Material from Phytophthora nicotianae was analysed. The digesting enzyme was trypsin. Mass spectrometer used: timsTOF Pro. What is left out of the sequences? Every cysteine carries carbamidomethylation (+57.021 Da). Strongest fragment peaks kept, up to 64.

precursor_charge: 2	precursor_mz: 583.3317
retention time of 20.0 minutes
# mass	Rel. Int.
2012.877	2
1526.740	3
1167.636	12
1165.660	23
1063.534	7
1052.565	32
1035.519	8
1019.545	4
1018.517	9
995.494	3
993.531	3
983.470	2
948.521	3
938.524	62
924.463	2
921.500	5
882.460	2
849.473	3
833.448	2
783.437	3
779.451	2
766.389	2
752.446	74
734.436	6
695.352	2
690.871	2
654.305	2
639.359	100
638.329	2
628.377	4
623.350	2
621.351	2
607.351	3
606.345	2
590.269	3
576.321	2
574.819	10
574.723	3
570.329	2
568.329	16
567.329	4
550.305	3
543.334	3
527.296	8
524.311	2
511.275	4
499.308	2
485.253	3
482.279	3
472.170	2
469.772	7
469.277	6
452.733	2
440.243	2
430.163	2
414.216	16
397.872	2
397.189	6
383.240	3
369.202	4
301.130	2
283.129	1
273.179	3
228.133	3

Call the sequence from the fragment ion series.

Precursor m/z 583.3317, charge 2+, neutral mass 1164.649 Da.

y ions, from the C-terminus, starting at water plus a proton (19.018):
y(n) 383.240: +364.222 = a gap, not read here
y(n) 568.329: +185.089 = possibly A + N, or G + Q (order not shown)
y(n) 639.359: +71.030 = A
y(n) 752.446: +113.087 = L/I
y(n) 938.524: +186.078 = W
y(n) 1052.565: +114.041 = N
Beyond the last y ion, up to the whole peptide (MH+): 113.09 = L/I

b ladder, read from the N-terminal end, beginning with a proton (1.007):
b2 228.133: +227.126 = possibly A + R, or L/I + N, or Q + V (order not shown)
b3 414.216: +186.083 = W
b4 527.296: +113.080 = L/I
b(n) 1019.545: +492.249 = a gap, not read here
(MH+ - H2O) less the final b ion: 128.10 = K

The complement of y 383.240 lies 236.12 from b 1019.545: possibly H + V (order not shown)

Reading, N- to C-terminus: LNWLA<185.089><236.12>K (unresolved stretches are given as masses). Read L as L or I.

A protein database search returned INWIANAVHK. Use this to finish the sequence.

- NA: calculated 185.080, observed 185.089
- VH: calculated 236.127, observed 236.12
Peptide mass: 1164.640 Da (calculated).

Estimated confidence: 99%
Interpreted peaks:
ion	m/z
b2	228.133
NW internal	301.130
y3	383.240
b3-NH3	397.189
b3	414.216
y8 2+	469.772
NWIA internal	485.253
a4	499.308
b4	527.296
y5	568.329
prec-NH3 2+	574.819
y6	639.359
b6-NH3	695.352
y7	752.446
b7-NH3	766.389
y8-NH3	921.500
y8	938.524
b9	1019.545
y9-NH3	1035.519
y9	1052.565